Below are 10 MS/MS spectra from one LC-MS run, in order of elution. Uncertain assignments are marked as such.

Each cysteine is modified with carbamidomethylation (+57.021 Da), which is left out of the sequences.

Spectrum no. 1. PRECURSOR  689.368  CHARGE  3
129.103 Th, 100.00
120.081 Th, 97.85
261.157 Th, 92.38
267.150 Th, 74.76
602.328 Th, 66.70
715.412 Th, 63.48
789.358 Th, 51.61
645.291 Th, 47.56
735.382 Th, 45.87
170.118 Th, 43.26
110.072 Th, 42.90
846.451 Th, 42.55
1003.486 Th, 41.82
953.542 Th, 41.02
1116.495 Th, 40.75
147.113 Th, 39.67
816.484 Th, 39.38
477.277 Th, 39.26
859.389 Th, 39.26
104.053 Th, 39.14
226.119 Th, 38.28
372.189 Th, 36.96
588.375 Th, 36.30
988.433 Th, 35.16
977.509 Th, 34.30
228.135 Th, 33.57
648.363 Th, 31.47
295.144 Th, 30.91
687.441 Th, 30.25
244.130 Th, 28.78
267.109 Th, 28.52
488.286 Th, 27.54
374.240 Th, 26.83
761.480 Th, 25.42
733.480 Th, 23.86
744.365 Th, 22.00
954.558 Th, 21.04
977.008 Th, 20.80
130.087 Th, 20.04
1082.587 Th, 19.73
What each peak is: nothing assigned
Sequences that fit: unidentified

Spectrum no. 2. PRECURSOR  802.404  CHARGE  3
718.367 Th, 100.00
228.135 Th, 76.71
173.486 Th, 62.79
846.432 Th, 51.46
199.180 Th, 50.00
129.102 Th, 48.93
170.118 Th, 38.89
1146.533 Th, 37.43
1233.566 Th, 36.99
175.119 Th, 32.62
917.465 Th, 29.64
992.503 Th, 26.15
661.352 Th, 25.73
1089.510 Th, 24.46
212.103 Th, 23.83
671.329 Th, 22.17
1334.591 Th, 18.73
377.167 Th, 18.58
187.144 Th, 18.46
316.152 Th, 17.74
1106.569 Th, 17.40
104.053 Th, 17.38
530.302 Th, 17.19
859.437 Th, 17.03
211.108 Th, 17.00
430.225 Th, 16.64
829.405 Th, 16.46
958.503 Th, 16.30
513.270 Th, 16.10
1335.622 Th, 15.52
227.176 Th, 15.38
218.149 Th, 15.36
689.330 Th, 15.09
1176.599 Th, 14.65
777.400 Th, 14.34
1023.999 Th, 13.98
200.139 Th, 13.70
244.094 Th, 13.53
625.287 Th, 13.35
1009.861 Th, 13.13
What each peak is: 175.119 (y(1)), 530.302 (y(5)), 661.352 (y(6)), 718.367 (y(7)), 846.432 (y(8)), 917.465 (y(9)), 1089.510 (y(11)), 1146.533 (y(12)), 1233.566 (y(13)), 689.330 (b(7)), 859.437 (b(9)), 430.225 (b(9)++), 958.503 (b(10)), 829.405 (y(8)-NH3), 244.094 (GDA internal), 104.053 (M immonium)
Sequences that fit:
1) MSGAGK[hydroxyisobutyryl]AIGVLTSGGDAQGMNAAVR | probable
Matched intensity: 44%; Protein: ATP-dependent 6-phosphofructokinase, liver type (Pfkl, P12382); Protein positions: 11-35

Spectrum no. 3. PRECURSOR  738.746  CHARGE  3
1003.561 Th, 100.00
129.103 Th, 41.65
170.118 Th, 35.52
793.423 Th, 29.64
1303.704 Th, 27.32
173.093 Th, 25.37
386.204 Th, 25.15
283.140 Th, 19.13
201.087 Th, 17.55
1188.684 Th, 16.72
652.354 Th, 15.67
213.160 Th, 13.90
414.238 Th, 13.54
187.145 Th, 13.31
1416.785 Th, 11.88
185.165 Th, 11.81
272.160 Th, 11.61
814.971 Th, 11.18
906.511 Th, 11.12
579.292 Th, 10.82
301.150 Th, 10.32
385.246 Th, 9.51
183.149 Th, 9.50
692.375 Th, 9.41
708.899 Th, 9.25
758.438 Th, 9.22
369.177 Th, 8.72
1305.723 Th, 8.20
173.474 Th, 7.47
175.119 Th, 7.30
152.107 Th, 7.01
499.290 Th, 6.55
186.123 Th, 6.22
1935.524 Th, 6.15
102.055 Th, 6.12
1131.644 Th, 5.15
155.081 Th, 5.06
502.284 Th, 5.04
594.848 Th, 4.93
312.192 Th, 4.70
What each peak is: 175.119 (y(1)), 579.292 (y(4)), 692.375 (y(5)), 793.423 (y(6)), 906.511 (y(7)), 1003.561 (y(8)), 502.284 (y(8)++), 1131.644 (y(9)), 1188.684 (y(10)), 594.848 (y(10)++), 1303.704 (y(11)), 652.354 (y(11)++), 1416.785 (y(12)), 708.899 (y(12)++), 758.438 (y(13)++), 814.971 (y(14)++), 201.087 (b(2)), 173.093 (a(2)), 185.165 (LV-CO internal), 186.123 (GK internal), 213.160 (LV internal), 272.160 (GK[hydroxyisobutyryl] internal), 301.150 (N[Deamidated]GK internal), 312.192 (PIT internal), 385.246 (GK[hydroxyisobutyryl]L internal), 386.204 (NGK[hydroxyisobutyryl] internal), 414.238 (IN[Deamidated]GK internal), 499.290 (NGK[hydroxyisobutyryl]L internal), 102.055 (E immonium)
Sequences that fit:
1) AENGK[hydroxyisobutyryl]LVIN[Deamidated]GKPITIFQER | probable
Matched intensity: 73%

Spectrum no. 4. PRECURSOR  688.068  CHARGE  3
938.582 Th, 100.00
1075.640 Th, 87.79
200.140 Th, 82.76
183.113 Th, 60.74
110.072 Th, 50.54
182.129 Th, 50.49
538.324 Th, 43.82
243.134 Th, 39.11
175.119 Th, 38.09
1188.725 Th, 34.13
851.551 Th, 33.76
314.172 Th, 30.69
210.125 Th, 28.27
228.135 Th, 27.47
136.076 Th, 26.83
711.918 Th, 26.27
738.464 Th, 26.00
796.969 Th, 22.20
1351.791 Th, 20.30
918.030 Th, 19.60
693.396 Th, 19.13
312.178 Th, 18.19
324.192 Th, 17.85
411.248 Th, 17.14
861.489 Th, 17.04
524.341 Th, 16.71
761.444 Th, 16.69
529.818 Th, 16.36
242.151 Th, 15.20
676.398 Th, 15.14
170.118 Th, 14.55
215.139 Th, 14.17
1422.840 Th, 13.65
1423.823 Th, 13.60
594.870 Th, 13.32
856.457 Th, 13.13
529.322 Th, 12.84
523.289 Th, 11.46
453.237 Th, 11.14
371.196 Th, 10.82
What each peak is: 175.119 (y(1)), 312.178 (y(2)), 411.248 (y(3)), 738.464 (y(5)), 851.551 (y(6)), 938.582 (y(7)), 1075.640 (y(8)), 538.324 (y(8)++), 1188.725 (y(9)), 594.870 (y(9)++), 1351.791 (y(10)), 676.398 (y(10)++), 711.918 (y(11)++), 761.444 (y(12)++), 796.969 (y(13)++), 861.489 (y(14)++), 918.030 (y(15)++), 228.135 (b(2)), 529.322 (y(8)-H2O++), 210.125 (b(2)-H2O), 324.192 (b(3)-NH3), 453.237 (b(4)-NH3), 523.289 (b(5)-H2O), 693.396 (b(7)-H2O), 856.457 (b(8)-H2O), 200.140 (a(2)), 215.139 (LE-CO internal), 242.151 (AVA internal), 243.134 (LE internal), 314.172 (LEA internal), 371.196 (EAVA internal), 110.072 (H immonium), 136.076 (Y immonium)
Sequences that fit:
1) QVLEAVAYLHSLK[hydroxyisobutyryl]IVHR | probable
Matched intensity: 84%; Protein: CaM kinase-like vesicle-associated protein (Camkv, Q3UHL1); Protein positions: 128-144

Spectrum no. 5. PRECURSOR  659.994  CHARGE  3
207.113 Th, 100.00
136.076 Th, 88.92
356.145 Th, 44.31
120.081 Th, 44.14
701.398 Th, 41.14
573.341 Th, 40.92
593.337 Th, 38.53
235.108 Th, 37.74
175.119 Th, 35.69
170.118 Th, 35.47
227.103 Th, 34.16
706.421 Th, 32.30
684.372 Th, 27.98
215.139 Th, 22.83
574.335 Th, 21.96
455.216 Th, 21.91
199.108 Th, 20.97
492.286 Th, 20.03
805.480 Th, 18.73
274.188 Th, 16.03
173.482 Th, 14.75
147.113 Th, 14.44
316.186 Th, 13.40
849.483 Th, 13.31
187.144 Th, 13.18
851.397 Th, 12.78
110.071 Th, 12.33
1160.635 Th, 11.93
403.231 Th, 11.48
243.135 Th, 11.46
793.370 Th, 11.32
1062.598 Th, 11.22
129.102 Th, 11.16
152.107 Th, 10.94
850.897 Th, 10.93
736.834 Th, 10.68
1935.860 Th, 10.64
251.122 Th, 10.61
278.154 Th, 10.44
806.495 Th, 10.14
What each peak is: 147.113 (y(1)), 278.154 (y(2)), 492.286 (y(3)), 593.337 (y(4)), 706.421 (y(5)), 805.480 (y(6)), 235.108 (b(2)), 850.897 (b(14)++), 129.102 (y(1)-H2O), 207.113 (a(2)), 187.144 (LT-CO internal), 199.108 (PE-CO internal), 215.139 (LT internal), 227.103 (PE internal), 316.186 (TK[hydroxyisobutyryl] internal), 356.145 (PEE internal), 455.216 (PEEV internal), 120.081 (F immonium), 136.076 (Y immonium), 851.397 (b(14)++ isotope)
Sequences that fit:
1) SFYPEEVSSM[Oxidation]VLTK[hydroxyisobutyryl]MK | possible

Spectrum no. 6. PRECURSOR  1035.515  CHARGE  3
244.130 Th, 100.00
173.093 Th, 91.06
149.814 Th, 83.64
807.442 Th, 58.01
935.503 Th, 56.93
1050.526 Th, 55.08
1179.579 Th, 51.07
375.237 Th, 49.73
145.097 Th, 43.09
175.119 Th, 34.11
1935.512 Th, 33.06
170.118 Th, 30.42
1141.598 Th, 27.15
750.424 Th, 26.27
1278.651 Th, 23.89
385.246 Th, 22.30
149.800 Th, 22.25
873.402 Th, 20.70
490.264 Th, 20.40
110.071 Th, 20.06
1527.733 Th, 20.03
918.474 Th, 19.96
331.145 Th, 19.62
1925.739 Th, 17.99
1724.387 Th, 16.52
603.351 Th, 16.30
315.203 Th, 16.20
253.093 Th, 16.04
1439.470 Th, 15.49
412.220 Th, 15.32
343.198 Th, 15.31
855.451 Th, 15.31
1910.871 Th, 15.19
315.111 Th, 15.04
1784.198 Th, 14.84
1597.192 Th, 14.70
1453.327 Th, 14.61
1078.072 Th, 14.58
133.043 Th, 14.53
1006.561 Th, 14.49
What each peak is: 175.119 (y(1)), 375.237 (y(3)), 490.264 (y(4)), 603.351 (y(5)), 750.424 (y(6)), 807.442 (y(7)), 935.503 (y(8)), 1050.526 (y(9)), 1179.579 (y(10)), 1278.651 (y(11)), 173.093 (b(2)), 244.130 (b(3)), 343.198 (b(4)), 918.474 (y(8)-NH3), 145.097 (a(2)), 315.203 (a(4)), 253.093 (HD internal), 331.145 (AVC internal), 385.246 (VAK[hydroxyisobutyryl] internal), 110.071 (H immonium), 133.043 (C(cam) immonium)
Sequences that fit:
1) TAAVCVAK[hydroxyisobutyryl]LHDINAQM[Oxidation]VEDQGFLDSLR as its M+1 isotope | probable
Matched intensity: 65%; Protein: AP-2 complex subunit beta (Ap2b1, Q9DBG3); Protein positions: 140-166

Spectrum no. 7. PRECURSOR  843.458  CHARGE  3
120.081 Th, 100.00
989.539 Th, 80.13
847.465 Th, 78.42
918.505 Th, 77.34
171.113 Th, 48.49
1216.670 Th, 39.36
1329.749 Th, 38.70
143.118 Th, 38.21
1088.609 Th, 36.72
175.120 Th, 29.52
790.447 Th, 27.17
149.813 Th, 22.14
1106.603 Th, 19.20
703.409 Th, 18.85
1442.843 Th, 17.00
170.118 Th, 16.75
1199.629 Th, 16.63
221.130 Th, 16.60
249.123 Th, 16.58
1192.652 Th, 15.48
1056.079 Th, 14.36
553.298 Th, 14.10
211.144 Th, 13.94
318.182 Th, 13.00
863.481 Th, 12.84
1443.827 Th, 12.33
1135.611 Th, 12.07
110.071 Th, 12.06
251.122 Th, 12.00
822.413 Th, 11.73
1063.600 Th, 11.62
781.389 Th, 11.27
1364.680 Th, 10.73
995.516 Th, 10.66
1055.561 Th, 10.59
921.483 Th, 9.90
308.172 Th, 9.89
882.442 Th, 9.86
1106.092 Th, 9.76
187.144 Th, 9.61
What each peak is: 175.120 (y(1)), 703.409 (y(5)), 790.447 (y(6)), 847.465 (y(7)), 918.505 (y(8)), 989.539 (y(9)), 1088.609 (y(10)), 1216.670 (y(11)), 1329.749 (y(12)), 1442.843 (y(13)), 1055.561 (y(20)++), 1106.092 (y(21)++), 171.113 (b(2)), 318.182 (b(3)), 143.118 (a(2)), 221.130 (FT-CO internal), 249.123 (FT internal), 308.172 (GHL internal), 110.071 (H immonium), 120.081 (F immonium)
Sequences that fit:
1) VAFTGSTEVGHLIQVAAGSSNLK[hydroxyisobutyryl]R | probable
Matched intensity: 73%; Protein: Aldehyde dehydrogenase, mitochondrial (Aldh2, P47738); Protein positions: 260-283

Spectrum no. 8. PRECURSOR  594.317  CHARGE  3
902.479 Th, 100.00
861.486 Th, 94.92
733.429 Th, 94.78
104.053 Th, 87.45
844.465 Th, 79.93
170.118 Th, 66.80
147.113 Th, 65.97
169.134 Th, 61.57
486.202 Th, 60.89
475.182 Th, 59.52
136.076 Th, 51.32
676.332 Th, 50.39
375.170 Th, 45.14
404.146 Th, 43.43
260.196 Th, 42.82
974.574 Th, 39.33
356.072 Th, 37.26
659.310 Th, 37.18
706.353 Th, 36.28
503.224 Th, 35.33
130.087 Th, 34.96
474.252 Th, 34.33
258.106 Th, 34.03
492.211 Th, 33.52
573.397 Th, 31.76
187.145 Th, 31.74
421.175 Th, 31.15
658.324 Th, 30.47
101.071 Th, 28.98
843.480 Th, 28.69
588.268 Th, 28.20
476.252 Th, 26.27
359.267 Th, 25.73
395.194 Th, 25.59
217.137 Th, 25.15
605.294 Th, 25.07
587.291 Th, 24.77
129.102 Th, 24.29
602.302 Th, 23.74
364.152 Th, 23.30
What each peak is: 147.113 (y(1)), 260.196 (y(2)), 359.267 (y(3)), 573.397 (y(4)), 733.429 (y(5)), 861.486 (y(6)), 974.574 (y(7)), 258.106 (b(2)), 421.175 (b(3)), 492.211 (b(4)), 605.294 (b(5)), 676.332 (b(6)), 129.102 (y(1)-H2O), 130.087 (y(1)-NH3), 844.465 (y(6)-NH3), 404.146 (b(3)-NH3), 475.182 (b(4)-NH3), 587.291 (b(5)-H2O), 588.268 (b(5)-NH3), 658.324 (b(6)-H2O), 659.310 (b(6)-NH3), 101.071 (a(1)), 364.152 (EYA internal), 375.170 (CK[hydroxyisobutyryl] internal), 602.302 (QCK[hydroxyisobutyryl]V internal), 104.053 (M immonium), 136.076 (Y immonium)
Sequences that fit:
1) QEYALAMIQCK[hydroxyisobutyryl]VLK | probable
Matched intensity: 68%; Protein: V-type proton ATPase subunit H (Atp6v1h, Q8BVE3); Protein positions: 303-316

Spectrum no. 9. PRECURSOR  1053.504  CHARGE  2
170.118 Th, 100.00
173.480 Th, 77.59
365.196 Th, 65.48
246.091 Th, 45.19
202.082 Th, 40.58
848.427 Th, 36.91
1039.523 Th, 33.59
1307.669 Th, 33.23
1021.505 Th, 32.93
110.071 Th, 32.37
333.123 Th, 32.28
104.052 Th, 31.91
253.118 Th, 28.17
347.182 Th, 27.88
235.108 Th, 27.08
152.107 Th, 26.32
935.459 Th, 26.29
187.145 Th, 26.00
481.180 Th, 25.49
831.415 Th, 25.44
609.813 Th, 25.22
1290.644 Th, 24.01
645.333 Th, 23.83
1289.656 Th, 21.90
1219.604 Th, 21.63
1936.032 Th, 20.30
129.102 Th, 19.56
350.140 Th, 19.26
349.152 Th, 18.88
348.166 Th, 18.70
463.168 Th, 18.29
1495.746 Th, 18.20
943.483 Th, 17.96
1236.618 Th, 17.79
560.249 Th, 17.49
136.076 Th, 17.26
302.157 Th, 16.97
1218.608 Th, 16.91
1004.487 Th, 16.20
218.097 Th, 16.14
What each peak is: 253.118 (y(2)), 365.196 (b(3)), 848.427 (b(8)), 935.459 (b(9)), 1236.618 (b(11)), 1307.669 (b(12)), 1495.746 (b(14)), 235.108 (y(2)-H2O), 349.152 (y(3)-H2O), 350.140 (y(3)-NH3), 481.180 (y(4)-NH3), 347.182 (b(3)-H2O), 348.166 (b(3)-NH3), 560.249 (b(5)-NH3), 831.415 (b(8)-NH3), 1004.487 (b(10)-H2O), 1218.608 (b(11)-H2O), 1219.604 (b(11)-NH3), 609.813 (b(11)-H2O++), 1289.656 (b(12)-H2O), 1290.644 (b(12)-NH3), 645.333 (b(12)-H2O++), 202.082 (NS internal), 218.097 (MN-CO internal), 246.091 (MN internal), 333.123 (MNS internal), 104.052 (M immonium), 110.071 (H immonium)
Sequences that fit:
1) QVHPDTGISSK[hydroxyisobutyryl]AMGIMNSF | possible

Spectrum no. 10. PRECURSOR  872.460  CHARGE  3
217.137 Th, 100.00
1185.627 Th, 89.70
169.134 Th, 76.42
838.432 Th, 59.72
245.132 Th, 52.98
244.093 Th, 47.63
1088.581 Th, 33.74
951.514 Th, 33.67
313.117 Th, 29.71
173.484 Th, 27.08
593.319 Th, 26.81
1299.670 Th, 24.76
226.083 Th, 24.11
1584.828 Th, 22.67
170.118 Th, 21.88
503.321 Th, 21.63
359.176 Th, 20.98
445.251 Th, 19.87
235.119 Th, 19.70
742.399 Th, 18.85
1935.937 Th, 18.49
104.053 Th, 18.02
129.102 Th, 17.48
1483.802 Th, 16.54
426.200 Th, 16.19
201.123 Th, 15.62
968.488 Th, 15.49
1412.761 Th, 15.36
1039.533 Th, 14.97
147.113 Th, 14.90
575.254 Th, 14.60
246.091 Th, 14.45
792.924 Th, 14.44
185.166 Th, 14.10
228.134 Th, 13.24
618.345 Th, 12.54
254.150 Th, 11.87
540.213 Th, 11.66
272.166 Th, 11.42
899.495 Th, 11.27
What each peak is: 147.113 (y(1)), 503.321 (y(4)), 618.345 (y(5)), 838.432 (y(7)), 951.514 (y(8)), 1088.581 (y(9)), 1185.627 (y(10)), 593.319 (y(10)++), 1299.670 (y(11)), 1412.761 (y(12)), 1483.802 (y(13)), 742.399 (y(13)++), 1584.828 (y(14)), 792.924 (y(14)++), 245.132 (b(2)), 359.176 (b(3)), 575.254 (b(5)), 129.102 (y(1)-H2O), 201.123 (y(2)-NH3), 217.137 (a(2)), 226.083 (NE-H2O internal), 228.134 (LN internal), 235.119 (PH internal), 244.093 (NE internal), 246.091 (MN internal), 445.251 (SLML internal), 104.053 (M immonium)
Sequences that fit:
1) LMNESLMLVTALNPHIGYDK[hydroxyisobutyryl]AAK | probable
Matched intensity: 74%

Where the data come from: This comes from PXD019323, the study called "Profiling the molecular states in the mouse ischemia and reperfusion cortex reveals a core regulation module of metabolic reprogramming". Sample species: Mus musculus. The study examines how lactate accumulating during the ischemia stage of ischemic stroke affects brain injury through protein lysine lactylation. Label-free proteome and lactylproteome profiling compared mouse ischemic cortex from sham mice, mice after 6 h ischemia, and mice after 1.5 h ischemia plus 24 h reperfusion, with three replicates per group. The enzyme used for digestion was trypsin. Acquisition details: instrument Q Exactive Plus, fragmentation HCD.